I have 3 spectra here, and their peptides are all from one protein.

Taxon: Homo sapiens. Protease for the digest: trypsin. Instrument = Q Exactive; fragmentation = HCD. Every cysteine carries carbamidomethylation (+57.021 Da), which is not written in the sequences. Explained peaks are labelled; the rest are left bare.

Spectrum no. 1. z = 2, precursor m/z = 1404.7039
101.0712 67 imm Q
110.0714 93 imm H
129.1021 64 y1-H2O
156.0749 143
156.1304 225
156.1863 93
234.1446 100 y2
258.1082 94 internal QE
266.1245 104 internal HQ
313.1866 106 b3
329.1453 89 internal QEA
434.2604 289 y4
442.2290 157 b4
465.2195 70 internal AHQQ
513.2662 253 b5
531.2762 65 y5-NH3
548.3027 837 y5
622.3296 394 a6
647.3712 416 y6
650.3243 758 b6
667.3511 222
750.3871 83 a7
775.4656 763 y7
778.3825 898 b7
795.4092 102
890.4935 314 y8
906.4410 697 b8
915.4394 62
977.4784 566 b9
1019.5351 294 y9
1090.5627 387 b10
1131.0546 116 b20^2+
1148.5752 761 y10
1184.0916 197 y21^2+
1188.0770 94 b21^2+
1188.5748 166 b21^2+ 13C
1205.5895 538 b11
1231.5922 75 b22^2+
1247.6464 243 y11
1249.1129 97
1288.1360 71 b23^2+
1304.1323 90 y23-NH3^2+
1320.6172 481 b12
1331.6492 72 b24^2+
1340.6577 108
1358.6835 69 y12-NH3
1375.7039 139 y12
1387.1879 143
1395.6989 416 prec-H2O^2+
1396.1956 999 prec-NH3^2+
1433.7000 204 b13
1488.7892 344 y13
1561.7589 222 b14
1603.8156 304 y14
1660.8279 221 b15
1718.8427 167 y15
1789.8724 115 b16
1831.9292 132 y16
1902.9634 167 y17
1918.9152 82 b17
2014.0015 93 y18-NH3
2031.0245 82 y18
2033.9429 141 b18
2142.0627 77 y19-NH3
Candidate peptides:
* ALQEAHQQALDDLQVEEDKVNSLSK (confidence 99%)

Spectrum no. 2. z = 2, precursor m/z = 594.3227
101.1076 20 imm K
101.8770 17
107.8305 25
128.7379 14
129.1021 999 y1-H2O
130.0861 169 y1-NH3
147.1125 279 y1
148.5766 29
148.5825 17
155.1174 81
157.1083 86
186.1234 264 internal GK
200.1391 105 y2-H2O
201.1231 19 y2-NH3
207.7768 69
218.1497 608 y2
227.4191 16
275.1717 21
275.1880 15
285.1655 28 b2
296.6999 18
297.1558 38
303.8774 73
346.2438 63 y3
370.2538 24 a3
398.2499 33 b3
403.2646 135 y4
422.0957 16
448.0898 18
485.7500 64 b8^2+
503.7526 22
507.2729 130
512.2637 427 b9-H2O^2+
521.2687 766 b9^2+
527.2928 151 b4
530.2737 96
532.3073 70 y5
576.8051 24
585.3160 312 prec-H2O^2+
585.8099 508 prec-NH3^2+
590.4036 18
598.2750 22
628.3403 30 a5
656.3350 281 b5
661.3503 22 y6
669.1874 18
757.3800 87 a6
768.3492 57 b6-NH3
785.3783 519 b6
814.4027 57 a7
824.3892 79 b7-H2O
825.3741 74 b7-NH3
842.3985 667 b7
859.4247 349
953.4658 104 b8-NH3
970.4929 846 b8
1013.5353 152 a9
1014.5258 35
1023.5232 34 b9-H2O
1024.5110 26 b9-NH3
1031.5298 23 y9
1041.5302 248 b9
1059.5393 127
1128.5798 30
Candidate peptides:
* RQLEEEGKAK (confidence 99%)

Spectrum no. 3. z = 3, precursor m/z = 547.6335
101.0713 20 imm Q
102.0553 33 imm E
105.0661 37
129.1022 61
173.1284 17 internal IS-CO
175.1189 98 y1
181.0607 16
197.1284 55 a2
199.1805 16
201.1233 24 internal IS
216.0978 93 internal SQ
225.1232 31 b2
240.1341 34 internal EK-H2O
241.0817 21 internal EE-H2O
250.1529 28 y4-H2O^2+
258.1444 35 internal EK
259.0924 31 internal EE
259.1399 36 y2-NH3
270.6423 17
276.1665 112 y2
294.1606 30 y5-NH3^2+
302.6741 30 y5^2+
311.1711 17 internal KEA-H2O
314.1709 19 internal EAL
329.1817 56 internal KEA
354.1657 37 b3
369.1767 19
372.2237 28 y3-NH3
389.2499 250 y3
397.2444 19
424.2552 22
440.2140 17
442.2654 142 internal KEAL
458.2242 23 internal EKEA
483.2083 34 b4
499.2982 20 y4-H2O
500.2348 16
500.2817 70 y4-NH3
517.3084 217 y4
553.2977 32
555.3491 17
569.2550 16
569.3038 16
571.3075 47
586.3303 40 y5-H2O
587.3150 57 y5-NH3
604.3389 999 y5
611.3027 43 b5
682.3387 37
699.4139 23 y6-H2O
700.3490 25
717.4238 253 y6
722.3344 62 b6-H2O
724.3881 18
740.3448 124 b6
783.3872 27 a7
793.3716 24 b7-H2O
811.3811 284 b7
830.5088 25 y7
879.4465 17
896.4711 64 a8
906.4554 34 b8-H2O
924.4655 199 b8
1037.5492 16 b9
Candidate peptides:
* [Gln->pyro-Glu]-QLEEKEALISQLTR (confidence 99%)

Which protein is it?
Myosin-6 (MYH6, P13533).